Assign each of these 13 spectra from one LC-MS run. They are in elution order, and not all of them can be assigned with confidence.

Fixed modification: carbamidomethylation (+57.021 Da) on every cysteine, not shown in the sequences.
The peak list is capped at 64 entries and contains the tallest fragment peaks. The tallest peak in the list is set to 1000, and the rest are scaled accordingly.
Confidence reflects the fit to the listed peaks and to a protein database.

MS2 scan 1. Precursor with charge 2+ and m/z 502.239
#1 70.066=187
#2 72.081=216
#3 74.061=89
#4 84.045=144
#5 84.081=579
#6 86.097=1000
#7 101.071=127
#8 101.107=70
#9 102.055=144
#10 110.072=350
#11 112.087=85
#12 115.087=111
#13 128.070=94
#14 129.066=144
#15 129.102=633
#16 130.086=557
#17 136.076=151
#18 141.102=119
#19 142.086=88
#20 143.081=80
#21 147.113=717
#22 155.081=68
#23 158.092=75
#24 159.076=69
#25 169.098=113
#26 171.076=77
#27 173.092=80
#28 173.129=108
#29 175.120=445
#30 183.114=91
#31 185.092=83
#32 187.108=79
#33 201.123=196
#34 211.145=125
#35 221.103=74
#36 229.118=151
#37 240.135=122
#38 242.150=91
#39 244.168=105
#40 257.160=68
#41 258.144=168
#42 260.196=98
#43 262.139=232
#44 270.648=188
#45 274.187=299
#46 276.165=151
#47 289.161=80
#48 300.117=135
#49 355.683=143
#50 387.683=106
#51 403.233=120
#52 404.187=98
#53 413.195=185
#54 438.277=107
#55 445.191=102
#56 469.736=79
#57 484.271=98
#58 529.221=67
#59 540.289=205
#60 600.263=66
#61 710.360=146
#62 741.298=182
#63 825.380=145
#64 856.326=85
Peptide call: IDSM[+15.9949]HEVR isolated at M+1
Conf.: high
Ion assignments: 72.081: imm V, 84.045: imm E-H2O, 86.097: imm L/I, 102.055: imm E, 110.072: imm H, 112.087: imm R-NH3, 158.092: y1-NH3, 175.120: y1, 201.123: a2, 229.118: b2, 257.160: y2-NH3, 270.648: y4^2+, 274.187: y2, 355.683: y6-CH4SO^2+, 387.683: y6^2+, 403.233: y3, 413.195: y7-CH4SO^2+, 445.191: y7^2+, 469.736: precursor-CH4SO^2+, 540.289: y4, 710.360: y6-CH4SO, 825.380: y7-CH4SO

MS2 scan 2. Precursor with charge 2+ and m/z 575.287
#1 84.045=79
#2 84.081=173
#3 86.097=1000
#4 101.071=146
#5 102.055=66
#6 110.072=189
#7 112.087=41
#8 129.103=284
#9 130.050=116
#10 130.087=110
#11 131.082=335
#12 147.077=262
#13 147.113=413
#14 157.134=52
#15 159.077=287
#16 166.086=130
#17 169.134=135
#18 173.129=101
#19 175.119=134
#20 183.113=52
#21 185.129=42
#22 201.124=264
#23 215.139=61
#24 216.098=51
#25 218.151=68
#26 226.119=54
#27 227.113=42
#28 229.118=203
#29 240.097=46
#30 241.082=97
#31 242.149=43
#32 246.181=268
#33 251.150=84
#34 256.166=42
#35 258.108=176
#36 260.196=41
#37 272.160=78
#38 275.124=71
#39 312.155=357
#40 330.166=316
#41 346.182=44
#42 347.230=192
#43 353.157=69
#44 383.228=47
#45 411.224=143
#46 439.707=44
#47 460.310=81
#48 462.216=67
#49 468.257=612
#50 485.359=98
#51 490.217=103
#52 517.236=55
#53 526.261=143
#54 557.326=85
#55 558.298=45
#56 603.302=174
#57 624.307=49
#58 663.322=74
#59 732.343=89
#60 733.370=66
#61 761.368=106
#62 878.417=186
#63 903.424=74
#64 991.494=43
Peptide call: SAISQHHIEQ
Conf.: high
Ion assignments: 84.045: imm E-H2O, 86.097: imm L/I, 101.071: imm Q, 102.055: imm E, 110.072: imm H, 130.050: y1-NH3, 131.082: a2, 147.077: y1, 159.077: b2, 258.108: y2-H2O, 272.160: b3, 353.157: internal SQH, 439.707: y7^2+, 490.217: internal SQHH, 526.261: y4, 624.307: b6, 663.322: y5, 733.370: a7, 761.368: b7, 878.417: y7, 991.494: y8

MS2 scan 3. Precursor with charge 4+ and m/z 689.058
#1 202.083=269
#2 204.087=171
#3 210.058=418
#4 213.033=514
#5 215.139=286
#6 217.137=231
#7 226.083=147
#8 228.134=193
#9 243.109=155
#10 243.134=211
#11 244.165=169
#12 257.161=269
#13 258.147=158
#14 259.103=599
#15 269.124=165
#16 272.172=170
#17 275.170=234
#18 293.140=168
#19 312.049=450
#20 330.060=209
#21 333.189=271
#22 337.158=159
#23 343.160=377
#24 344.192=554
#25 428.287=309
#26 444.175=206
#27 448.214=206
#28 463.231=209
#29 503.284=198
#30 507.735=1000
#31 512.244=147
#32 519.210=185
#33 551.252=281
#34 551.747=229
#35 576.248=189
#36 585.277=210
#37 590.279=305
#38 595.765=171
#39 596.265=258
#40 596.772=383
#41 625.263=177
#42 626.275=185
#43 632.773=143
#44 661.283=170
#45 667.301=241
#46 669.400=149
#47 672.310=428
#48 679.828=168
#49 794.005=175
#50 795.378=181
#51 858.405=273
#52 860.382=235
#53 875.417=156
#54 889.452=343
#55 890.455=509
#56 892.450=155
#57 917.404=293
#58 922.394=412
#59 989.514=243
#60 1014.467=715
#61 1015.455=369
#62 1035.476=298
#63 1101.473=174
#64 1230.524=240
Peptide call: SGGGIDNGAFHEHEIESPGSTSHDASR isolated at M+2
Conf.: fairly high
Ion assignments: 202.083: b3, 228.134: internal GGI, 243.109: internal NGA, 259.103: b4, 293.140: y5^2+, 333.189: y3, 343.160: internal IDN, 448.214: y4, 507.735: y10^2+, 551.252: y11^2+, 585.277: y5, 672.310: y6, 794.005: y22^3+, 860.382: y8, 917.404: y9, 1014.467: y10, 1101.473: y11, 1230.524: y12

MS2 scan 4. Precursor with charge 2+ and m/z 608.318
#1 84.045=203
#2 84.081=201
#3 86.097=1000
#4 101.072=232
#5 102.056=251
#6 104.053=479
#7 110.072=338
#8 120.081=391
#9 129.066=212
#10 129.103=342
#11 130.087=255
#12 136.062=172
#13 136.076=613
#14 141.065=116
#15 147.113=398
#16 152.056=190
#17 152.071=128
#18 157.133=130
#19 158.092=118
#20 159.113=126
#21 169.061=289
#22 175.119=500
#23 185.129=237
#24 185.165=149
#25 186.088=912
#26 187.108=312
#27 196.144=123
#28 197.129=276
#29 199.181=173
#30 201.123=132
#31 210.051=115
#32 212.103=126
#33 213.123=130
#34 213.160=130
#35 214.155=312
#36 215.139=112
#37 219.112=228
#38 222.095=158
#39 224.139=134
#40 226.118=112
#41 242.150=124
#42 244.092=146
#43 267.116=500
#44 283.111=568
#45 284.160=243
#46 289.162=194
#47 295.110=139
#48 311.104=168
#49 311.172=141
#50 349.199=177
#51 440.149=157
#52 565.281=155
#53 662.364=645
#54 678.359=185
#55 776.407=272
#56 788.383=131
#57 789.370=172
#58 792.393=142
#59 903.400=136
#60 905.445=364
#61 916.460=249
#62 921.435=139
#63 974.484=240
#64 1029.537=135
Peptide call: unknown

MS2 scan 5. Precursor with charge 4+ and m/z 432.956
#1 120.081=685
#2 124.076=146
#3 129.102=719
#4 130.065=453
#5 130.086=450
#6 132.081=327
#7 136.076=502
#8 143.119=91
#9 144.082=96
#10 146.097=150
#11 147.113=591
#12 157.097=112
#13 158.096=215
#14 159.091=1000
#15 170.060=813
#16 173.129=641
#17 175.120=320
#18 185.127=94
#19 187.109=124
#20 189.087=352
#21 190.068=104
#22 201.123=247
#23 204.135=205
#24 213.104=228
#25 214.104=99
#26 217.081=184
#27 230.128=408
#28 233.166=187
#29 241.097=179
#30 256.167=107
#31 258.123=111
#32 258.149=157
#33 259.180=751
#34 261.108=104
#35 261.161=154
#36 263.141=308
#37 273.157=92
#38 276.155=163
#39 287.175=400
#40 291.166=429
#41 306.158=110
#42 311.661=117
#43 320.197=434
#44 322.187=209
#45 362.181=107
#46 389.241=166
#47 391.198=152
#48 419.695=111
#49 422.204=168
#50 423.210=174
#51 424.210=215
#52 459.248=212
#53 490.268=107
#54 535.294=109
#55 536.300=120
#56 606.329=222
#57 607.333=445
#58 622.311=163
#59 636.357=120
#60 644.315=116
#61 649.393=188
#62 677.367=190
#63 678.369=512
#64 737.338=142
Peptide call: KFDVN[+0.9840]GQTTDYHFR
Conf.: fairly high
Alternative assignments: KFDVNGQ[+0.9840]TTDYHFR (very low)
Ion assignments for the leading candidate: 120.081: imm F, 136.076: imm Y, 175.120: y1, 230.128: y3^2+, 311.661: y4^2+, 322.187: y2, 391.198: b3, 419.695: y6^2+, 459.248: y3, 490.268: b4, 622.311: y4, 644.315: b6-H2O, 737.338: y5

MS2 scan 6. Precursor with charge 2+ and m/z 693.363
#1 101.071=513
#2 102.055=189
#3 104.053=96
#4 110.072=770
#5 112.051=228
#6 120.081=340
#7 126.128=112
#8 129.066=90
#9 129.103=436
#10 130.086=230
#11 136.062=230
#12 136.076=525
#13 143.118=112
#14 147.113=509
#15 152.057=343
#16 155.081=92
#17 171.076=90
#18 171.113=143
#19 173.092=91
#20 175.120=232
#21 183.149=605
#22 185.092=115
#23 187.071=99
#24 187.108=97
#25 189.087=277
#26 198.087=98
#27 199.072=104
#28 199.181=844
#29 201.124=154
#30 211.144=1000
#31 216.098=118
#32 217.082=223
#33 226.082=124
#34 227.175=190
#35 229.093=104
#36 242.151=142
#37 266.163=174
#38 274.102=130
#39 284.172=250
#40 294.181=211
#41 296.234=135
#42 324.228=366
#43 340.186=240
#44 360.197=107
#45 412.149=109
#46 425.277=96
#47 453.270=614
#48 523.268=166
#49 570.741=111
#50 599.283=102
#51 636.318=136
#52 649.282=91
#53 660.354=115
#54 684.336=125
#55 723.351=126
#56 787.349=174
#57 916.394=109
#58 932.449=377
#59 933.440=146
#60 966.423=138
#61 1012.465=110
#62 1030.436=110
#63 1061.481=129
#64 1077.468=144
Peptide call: IIKNEGMSAM[+15.9949]FK isolated at M+1
Conf.: medium
Alternative assignments: IIKNEGM[+15.9949]SAMFK isolated at M+1 (very low)
Too few site-determining ions to place the modification firmly.
Ion assignments for the leading candidate: 102.055: imm E, 104.053: imm M, 120.081: imm F, 129.103: y1-H2O, 130.086: y1-NH3, 147.113: y1, 199.181: a2, 227.175: b2, 294.181: y2, 599.283: y5, 636.318: y11^2+, 684.336: precursor-NH3^2+, 723.351: y7-CH4SO, 787.349: y7, 916.394: y8, 1030.436: y9

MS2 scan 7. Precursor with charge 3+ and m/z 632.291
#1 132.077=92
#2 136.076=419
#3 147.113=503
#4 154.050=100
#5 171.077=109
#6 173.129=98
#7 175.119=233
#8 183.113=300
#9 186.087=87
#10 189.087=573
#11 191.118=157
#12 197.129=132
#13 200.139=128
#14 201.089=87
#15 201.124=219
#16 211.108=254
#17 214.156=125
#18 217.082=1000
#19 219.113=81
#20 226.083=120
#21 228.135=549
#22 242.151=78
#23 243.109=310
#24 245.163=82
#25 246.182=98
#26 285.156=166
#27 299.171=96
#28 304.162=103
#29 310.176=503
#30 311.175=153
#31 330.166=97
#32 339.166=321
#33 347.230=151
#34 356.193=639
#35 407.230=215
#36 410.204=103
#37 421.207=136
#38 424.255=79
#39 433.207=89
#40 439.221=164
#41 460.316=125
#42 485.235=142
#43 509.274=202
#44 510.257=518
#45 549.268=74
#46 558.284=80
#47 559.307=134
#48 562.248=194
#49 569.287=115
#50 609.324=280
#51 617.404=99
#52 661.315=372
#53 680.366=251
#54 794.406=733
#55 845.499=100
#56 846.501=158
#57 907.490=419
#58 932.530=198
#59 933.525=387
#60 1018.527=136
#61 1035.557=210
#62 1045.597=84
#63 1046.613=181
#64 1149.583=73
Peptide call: VELHYESM[+15.9949]EVVEEER isolated at M+1
Conf.: medium
Ion assignments: 136.076: imm Y, 175.119: y1, 201.124: a2, 211.108: b2-H2O, 304.162: y2, 433.207: y3, 562.248: y4, 661.315: y5

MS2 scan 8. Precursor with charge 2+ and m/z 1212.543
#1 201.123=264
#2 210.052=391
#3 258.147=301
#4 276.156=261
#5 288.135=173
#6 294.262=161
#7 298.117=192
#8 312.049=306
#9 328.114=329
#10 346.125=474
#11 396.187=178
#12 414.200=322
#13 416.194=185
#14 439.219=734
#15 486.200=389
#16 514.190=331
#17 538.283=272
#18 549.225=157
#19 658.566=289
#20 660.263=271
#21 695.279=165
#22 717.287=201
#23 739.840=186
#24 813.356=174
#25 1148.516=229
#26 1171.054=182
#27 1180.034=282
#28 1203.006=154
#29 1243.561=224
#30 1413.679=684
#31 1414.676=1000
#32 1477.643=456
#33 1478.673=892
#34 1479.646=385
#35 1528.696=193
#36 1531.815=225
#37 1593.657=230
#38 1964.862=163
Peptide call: EDTWQGLDPHNSTM[+15.9949]QQVYEK isolated at M+2
Conf.: medium
Alternative assignments: EDTWQGLDPHN[+0.9840]STM[+15.9949]QQVYEK isolated at M+1 (very low)
Either deamidation, or the instrument picked a heavier isotope.
Ion assignments for the leading candidate: 258.147: y2-H2O, 276.156: y2, 328.114: b3-H2O, 346.125: b3, 414.200: internal QGLD, 416.194: internal TWQ, 439.219: y3, 514.190: b4-H2O, 538.283: y4, 660.263: b5, 717.287: b6, 1243.561: y10, 1413.679: y12-CH4SO, 1414.676: y12-CH4SO isotope, 1528.696: y13-CH4SO

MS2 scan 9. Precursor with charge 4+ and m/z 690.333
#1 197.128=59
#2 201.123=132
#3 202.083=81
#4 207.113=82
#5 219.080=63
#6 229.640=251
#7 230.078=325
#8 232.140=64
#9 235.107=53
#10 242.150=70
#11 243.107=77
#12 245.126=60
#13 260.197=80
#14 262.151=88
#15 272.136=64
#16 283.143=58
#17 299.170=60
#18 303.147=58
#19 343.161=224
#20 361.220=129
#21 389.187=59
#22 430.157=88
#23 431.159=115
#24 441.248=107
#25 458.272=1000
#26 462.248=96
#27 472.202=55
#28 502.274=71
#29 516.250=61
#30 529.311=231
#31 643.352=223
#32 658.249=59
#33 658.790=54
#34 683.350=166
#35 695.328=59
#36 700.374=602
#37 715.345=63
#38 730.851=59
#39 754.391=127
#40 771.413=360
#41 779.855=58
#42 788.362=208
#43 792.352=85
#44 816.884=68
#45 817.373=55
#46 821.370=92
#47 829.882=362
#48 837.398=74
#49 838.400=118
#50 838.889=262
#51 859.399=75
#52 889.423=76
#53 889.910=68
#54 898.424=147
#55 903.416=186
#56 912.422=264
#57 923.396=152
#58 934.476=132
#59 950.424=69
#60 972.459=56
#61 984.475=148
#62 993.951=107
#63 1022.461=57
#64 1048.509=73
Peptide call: NDLEELNRPGHNADTFYAGNAPVSR isolated at M+1
Conf.: high
Ion assignments: 197.128: internal PV, 202.083: a2, 207.113: internal YA-CO, 229.640: y4^2+, 230.078: b2, 235.107: internal YA, 243.107: internal AGN, 245.126: y2-NH3, 262.151: y2, 283.143: internal NAP, 343.161: b3, 361.220: y3, 441.248: y4-NH3, 458.272: y4, 472.202: b4, 529.311: y5, 643.352: y6, 683.350: y7-NH3, 695.328: b12^2+, 700.374: y7, 730.851: b13^2+, 754.391: y8-NH3, 771.413: y8, 779.855: b14-NH3^2+, 788.362: b14^2+, 829.882: b15-H2O^2+, 838.889: b15^2+, 903.416: b16-H2O^2+, 912.422: b16^2+, 934.476: y9, 984.475: b8, 993.951: b17^2+

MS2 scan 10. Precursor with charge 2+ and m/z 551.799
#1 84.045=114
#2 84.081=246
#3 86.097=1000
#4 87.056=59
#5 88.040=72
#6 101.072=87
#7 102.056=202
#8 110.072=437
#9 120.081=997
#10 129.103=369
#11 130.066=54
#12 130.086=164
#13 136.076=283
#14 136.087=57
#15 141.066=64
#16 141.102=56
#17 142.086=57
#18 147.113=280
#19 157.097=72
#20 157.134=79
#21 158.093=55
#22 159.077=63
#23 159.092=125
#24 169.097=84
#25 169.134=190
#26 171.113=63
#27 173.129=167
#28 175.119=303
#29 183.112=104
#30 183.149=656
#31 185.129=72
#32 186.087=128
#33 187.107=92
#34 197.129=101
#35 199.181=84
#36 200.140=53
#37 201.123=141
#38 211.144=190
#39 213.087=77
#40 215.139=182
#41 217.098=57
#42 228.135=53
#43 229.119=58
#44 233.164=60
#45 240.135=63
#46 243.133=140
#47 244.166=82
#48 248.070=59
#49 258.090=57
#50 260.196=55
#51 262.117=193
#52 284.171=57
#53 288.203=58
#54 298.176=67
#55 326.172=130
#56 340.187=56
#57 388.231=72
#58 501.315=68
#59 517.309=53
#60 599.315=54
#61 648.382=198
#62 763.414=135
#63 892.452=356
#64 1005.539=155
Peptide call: PLEDFIVNR
Conf.: high
Ion assignments: 84.045: imm E-H2O, 86.097: imm L/I, 87.056: imm N, 88.040: imm D, 102.056: imm E, 120.081: imm F, 158.093: y1-NH3, 175.119: y1, 183.149: a2, 211.144: b2, 215.139: internal LE-CO, 243.133: internal LE, 340.187: b3, 388.231: y3, 501.315: y4, 648.382: y5, 763.414: y6, 892.452: y7, 1005.539: y8

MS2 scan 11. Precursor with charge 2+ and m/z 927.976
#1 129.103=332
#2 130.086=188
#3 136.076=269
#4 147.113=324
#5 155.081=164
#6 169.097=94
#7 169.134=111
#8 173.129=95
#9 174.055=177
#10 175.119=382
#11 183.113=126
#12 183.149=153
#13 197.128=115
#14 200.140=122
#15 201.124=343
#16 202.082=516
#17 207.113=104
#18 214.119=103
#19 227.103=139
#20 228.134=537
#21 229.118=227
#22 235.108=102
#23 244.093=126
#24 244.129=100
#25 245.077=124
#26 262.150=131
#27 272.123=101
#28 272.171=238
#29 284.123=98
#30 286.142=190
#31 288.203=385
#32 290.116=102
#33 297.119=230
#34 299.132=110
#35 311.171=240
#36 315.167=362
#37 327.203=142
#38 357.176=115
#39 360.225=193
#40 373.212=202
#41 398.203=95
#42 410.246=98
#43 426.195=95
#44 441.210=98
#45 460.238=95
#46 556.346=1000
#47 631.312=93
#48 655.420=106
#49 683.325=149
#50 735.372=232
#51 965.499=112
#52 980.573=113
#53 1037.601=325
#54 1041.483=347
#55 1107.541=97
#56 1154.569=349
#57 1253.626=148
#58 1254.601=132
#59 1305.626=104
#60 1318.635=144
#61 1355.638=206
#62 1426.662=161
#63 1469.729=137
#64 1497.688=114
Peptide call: SNLLATSSDGTLGAYDLR isolated at M+1
Conf.: fairly high
Ion assignments: 136.076: imm Y, 175.119: y1, 202.082: b2, 288.203: y2, 315.167: b3, 410.246: b4-H2O, 965.499: y9, 1254.601: y12, 1355.638: y13

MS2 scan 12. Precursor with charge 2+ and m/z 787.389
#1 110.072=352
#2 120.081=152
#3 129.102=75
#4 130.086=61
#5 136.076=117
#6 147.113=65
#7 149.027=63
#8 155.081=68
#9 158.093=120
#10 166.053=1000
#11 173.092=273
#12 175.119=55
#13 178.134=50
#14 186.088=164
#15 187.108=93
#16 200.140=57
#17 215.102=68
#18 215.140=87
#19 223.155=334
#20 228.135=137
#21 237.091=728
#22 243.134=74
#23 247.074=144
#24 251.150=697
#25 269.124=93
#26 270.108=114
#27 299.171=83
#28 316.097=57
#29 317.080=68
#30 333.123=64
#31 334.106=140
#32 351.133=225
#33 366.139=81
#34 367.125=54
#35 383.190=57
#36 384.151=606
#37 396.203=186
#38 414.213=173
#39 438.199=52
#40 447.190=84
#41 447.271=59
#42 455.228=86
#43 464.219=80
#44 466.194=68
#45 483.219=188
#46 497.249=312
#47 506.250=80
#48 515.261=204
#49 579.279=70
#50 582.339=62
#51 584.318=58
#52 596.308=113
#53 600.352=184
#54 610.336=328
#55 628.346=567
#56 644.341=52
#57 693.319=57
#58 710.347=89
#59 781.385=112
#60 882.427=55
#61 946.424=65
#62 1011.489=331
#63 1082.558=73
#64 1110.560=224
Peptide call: HLYTLPGNDVINAM[+15.9949]
Conf.: high
Ion assignments: 110.072: imm H, 136.076: imm Y, 155.081: internal PG, 158.093: internal NA-CO, 166.053: y1, 173.092: y2-CH4SO, 186.088: internal NA, 187.108: internal DV-CO, 200.140: internal IN-CO, 215.102: internal DV, 215.140: internal TL, 223.155: a2, 228.135: internal IN, 237.091: y2, 251.150: b2, 269.124: internal PGN, 299.171: internal INA, 333.123: y3-H2O, 334.106: y3-NH3, 351.133: y3, 384.151: internal PGND, 396.203: b3-H2O, 414.213: b3, 447.190: y4-NH3, 464.219: y4, 483.219: internal PGNDV, 497.249: b4-H2O, 506.250: b9^2+, 515.261: b4, 596.308: internal PGNDVI, 600.352: a5, 610.336: b5-H2O, 628.346: b5, 882.427: y9-CH4SO, 946.424: y9, 1011.489: b9, 1082.558: a10, 1110.560: b10

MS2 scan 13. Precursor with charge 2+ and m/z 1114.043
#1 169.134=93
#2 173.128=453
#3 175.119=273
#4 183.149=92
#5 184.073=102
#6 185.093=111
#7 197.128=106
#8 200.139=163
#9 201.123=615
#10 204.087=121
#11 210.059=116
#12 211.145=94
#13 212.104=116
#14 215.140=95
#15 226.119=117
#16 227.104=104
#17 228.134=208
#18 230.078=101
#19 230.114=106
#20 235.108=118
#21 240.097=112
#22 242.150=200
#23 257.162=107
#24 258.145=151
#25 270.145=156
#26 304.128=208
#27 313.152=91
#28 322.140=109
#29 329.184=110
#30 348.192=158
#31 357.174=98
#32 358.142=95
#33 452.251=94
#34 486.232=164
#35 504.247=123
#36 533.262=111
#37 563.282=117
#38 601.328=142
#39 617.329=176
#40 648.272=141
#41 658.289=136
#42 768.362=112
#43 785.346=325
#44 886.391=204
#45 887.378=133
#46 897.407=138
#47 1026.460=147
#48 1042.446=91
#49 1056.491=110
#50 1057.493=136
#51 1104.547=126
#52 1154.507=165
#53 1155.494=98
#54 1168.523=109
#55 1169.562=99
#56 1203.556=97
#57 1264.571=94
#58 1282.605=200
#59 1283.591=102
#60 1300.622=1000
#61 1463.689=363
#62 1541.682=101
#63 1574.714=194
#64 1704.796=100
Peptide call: TVFSSLQYPFGLTHDEEQK isolated at M+1
Conf.: high
Ion assignments: 173.128: a2, 197.128: internal LT-H2O, 201.123: b2, 215.140: internal LT, 235.108: internal FS, 242.150: internal LQ, 257.162: y2-H2O, 258.145: y2-NH3, 304.128: internal FSS-H2O, 322.140: internal FSS, 329.184: internal SLQ, 348.192: b3, 504.247: b5-H2O, 533.262: y4, 617.329: b6-H2O, 648.272: y5, 785.346: y6, 886.391: y7, 1056.491: y9, 1057.493: y9 isotope, 1104.547: precursor-H2O^2+, 1203.556: y10, 1282.605: y11-H2O, 1283.591: y11-NH3, 1300.622: y11, 1463.689: y12, 1574.714: y13-NH3, 1704.796: y14

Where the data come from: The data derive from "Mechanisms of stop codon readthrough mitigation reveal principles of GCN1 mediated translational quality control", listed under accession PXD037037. The study covers Caenorhabditis elegans and Homo sapiens. For digestion, trypsin was used. Fragmentation was carried out by HCD, with Q Exactive HF as the instrument.